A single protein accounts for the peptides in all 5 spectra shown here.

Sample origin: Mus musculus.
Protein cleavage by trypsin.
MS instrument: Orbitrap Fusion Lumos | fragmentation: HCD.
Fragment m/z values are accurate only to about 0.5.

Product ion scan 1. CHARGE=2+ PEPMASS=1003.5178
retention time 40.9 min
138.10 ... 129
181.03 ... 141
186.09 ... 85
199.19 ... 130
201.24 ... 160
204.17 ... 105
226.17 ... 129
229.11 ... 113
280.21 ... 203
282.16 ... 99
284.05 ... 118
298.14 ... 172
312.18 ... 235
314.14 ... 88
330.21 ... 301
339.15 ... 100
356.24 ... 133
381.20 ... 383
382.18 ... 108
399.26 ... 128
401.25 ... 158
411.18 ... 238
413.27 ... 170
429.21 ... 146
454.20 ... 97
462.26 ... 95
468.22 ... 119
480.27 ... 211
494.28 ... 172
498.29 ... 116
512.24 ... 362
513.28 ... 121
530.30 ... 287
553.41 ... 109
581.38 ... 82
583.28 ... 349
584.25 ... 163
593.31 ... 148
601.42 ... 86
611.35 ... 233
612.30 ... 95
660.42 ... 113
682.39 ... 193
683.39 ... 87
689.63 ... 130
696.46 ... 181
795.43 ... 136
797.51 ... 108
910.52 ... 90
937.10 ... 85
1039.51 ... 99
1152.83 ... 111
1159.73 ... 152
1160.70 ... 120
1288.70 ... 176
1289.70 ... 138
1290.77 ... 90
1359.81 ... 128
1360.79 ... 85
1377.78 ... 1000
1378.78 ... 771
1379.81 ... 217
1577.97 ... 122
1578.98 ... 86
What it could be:
* MPTVTVPQLELDVGLGHEA [confident, 99%]
Ions assigned: y3 (356.24), y4 (413.27), y6 (583.28), y7 (682.39), y8 (797.51), y9 (910.52), y10 (1039.51), y13 (1377.78), y13++ (689.63), y15 (1577.97), b2 (229.11), b3 (330.21), b4 (429.21), b5 (530.30), y3-NH3 (339.15), b3-H2O (312.18), b4-H2O (411.18), b5-H2O (512.24), b6-H2O (611.35), a4 (401.25), a6 (601.42), a2 or y2-H2O (201.24), b5-H2O M+1 (513.28), y6 M+1 (584.25), b6-H2O M+1 (612.30), y7 M+1 (683.39), y13 M+1 (1378.78), y15 M+1 (1578.98)

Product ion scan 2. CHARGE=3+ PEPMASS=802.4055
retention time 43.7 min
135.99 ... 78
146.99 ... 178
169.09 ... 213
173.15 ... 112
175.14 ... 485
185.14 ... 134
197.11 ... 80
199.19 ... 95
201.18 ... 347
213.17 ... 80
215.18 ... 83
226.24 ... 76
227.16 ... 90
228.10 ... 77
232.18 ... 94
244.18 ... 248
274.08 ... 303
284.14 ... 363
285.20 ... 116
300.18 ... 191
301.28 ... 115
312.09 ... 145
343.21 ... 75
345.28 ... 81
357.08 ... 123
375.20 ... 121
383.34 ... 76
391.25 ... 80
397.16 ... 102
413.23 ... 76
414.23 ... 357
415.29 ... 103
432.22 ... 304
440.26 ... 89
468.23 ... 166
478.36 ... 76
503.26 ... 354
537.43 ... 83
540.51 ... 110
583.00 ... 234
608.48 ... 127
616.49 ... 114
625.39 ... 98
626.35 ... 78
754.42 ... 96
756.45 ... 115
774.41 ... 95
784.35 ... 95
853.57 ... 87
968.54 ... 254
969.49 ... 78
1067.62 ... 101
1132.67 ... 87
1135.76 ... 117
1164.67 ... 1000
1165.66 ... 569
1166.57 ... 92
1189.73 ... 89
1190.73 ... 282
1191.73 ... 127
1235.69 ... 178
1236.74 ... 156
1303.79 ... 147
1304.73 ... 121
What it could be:
* [+43.0058]-MVTGALGTPADLAPVDVEFSFPK [fairly confident, 90%]
Ions assigned: y2 (244.18), y3 (391.25), y4 (478.36), y5 (625.39), y6 (754.42), y7 (853.57), y8 (968.54), y9 (1067.62), y10 (1164.67), y10++ (583.00), y11 (1235.69), b1 (175.14), b2 (274.08), b3 (375.20), b4 (432.22), b5 (503.26), b6 (616.49), b8 (774.41), y2-H2O (226.24), y2-NH3 (227.16), b4-H2O (414.23), b8-H2O (756.45), a1 or y1 (146.99), b4-H2O M+1 (415.29), y8 M+1 (969.49), y10 M+1 (1165.66), y11 M+1 (1236.74)

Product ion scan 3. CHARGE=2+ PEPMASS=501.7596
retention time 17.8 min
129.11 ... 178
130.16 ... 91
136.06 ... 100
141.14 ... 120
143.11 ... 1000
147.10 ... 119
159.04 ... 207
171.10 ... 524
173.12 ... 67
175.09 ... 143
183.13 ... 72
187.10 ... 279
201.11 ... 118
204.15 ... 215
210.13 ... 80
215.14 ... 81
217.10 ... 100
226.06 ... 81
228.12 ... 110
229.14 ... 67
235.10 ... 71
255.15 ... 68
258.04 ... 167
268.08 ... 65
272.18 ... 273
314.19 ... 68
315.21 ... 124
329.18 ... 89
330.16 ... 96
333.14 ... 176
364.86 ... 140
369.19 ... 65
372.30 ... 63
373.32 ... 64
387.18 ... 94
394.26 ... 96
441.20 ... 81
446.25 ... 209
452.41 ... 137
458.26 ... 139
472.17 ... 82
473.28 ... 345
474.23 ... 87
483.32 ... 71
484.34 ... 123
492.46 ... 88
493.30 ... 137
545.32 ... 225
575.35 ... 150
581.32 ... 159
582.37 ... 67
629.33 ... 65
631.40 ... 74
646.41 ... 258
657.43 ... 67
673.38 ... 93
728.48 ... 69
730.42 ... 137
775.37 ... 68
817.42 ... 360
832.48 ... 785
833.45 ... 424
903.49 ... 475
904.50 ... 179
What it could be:
* VAGEAELEGK [confident, 99%]
Ions assigned: y1 (147.10), y2 (204.15), y3 (333.14), y4 (446.25), y5 (575.35), y6 (646.41), y7 (775.37), y8 (832.48), y9 (903.49), y9++ (452.41), b2 (171.10), b3 (228.12), y1-H2O (129.11), y2-NH3 (187.10), y3-H2O (315.21), y6-NH3 (629.33), b3-H2O (210.13), a2 (143.11), a4 (329.18), y8 M+1 (833.45), y9 M+1 (904.50)

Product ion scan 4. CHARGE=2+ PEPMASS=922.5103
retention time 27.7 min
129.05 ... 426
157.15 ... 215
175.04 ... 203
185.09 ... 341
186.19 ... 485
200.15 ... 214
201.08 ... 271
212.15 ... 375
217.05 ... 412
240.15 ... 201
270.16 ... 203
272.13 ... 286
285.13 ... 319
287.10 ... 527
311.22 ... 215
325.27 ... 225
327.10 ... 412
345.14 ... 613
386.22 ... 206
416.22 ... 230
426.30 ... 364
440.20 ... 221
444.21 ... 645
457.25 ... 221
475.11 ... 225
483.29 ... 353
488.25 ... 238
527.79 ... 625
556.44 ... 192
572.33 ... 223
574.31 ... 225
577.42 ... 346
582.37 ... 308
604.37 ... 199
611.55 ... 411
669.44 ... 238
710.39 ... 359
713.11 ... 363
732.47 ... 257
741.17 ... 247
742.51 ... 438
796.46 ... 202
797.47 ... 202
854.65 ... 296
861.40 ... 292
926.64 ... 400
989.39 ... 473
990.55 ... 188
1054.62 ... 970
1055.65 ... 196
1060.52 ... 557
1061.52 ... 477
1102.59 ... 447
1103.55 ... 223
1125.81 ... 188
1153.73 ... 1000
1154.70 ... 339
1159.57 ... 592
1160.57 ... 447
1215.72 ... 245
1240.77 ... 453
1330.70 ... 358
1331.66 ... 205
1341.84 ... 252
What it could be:
* VTSGVKPSGLQVSTTGQVV [confident, 99%]
Ions assigned: y2 (217.05), y6 (604.37), b2 (201.08), b5 (444.21), b6 (572.33), b7 (669.44), b10 (926.64), b11 (1054.62), b11++ (527.79), b12 (1153.73), b12++ (577.42), b13 (1240.77), b14 (1341.84), b3-H2O (270.16), b5-H2O (426.30), b9-NH3 (796.46), a5 (416.22), b4-H2O or y3-H2O (327.10), y3 or b4 (345.14), b11 M+1 (1055.65), b12 M+1 (1154.70)

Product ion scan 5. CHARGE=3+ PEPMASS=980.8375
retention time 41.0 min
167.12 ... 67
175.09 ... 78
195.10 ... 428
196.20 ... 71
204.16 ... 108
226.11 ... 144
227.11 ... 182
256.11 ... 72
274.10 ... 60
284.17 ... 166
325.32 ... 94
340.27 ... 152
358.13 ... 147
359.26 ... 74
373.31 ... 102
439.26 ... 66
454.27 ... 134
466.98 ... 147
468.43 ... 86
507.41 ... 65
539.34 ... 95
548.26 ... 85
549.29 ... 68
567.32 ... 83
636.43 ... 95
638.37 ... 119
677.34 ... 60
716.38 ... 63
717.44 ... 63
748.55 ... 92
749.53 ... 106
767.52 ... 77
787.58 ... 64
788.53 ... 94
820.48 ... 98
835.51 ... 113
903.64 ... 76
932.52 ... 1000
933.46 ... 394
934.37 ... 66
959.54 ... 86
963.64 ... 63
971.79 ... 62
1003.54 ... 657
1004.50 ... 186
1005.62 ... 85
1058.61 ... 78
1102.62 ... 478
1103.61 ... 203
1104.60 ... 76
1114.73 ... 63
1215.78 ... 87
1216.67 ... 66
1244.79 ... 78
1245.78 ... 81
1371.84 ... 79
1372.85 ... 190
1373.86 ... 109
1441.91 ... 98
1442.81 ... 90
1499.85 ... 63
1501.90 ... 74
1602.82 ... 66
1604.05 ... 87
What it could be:
* ISLPQVELASFGEAGPEIVAPSAEGTAGSR [confident, 98%]
Ions assigned: y1 (175.09), y6 (548.26), y7 (677.34), y8 (748.55), y9 (835.51), y10 (932.52), y10++ (466.98), y11 (1003.54), y12 (1102.62), y13 (1215.78), y15 (1441.91), b5 (539.34), b6 (638.37), b7 (767.52), b13 (1371.84), b15 (1499.85), y4-NH3 (373.31), b7-H2O (749.53), y10 M+1 (933.46), y11 M+1 (1004.50), y12 M+1 (1103.61)

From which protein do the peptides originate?
Periaxin (Prx, O55103).

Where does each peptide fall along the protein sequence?
MVTGALGTPADLAPVDVEFSFPK (140-162), VAGEAELEGK (985-994), VTSGVKPSGLQVSTTGQVV (1058-1076), ISLPQVELASFGEAGPEIVAPSAEGTAGSR (1091-1120), MPTVTVPQLELDVGLGHEA (1149-1167).

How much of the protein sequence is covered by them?
Sequence coverage is 7% (101 of 1391 residues).